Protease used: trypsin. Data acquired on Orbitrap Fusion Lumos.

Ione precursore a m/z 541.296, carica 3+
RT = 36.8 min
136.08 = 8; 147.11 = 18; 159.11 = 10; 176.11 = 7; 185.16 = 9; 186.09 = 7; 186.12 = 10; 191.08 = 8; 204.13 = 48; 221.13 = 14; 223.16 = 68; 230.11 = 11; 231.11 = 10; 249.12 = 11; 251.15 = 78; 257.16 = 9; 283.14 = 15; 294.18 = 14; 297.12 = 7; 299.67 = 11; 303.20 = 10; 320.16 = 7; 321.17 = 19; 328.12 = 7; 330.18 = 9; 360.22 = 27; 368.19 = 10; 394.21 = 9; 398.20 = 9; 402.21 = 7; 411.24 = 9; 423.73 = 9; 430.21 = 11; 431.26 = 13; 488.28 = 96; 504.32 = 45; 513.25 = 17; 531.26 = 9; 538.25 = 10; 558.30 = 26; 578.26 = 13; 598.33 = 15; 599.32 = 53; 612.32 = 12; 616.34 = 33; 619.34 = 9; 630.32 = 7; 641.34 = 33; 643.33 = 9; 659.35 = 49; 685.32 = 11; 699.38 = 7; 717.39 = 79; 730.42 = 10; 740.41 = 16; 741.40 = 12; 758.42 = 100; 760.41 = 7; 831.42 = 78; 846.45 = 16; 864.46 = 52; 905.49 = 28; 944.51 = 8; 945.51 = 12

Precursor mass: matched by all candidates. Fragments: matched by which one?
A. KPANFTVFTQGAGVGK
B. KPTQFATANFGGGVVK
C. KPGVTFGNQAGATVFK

The answer is A, KPANFTVFTQGAGVGK. Matches (b and y ions) = 15 for A, 1 for B and 3 for C.

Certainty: 99%
Annotated peaks:
y1: 147.11
internal AN: 186.09
y2-H2O: 186.12
y2: 204.13
internal FT-CO: 221.13
internal TQ: 230.11
internal FT-H2O: 231.11
internal FT: 249.12
internal PAN: 283.14
y3: 303.20
b6-H2O(2+): 321.17
b6(2+): 330.18
y4: 360.22
b4-NH3: 394.21
b4: 411.24
y9-H2O(2+): 423.73
internal PANF: 430.21
y5: 431.26
y6: 488.28
internal PANFT: 531.26
b5: 558.30
y7-NH3: 599.32
y7: 616.34
internal PANFTV: 630.32
b6-H2O: 641.34
b6: 659.35
y8-H2O: 699.38
y8: 717.39
a7: 730.42
b7-H2O: 740.41
b7: 758.42
y9-H2O: 846.45
y9: 864.46
b8: 905.49
y10-H2O: 945.51
Likely also present: HLPDDPLFK, charge 2, m/z 541.29; its peaks: b2 251.15, y2 294.18, y4 504.32, b5 578.26, y5 619.34, y7 831.42, y8 944.51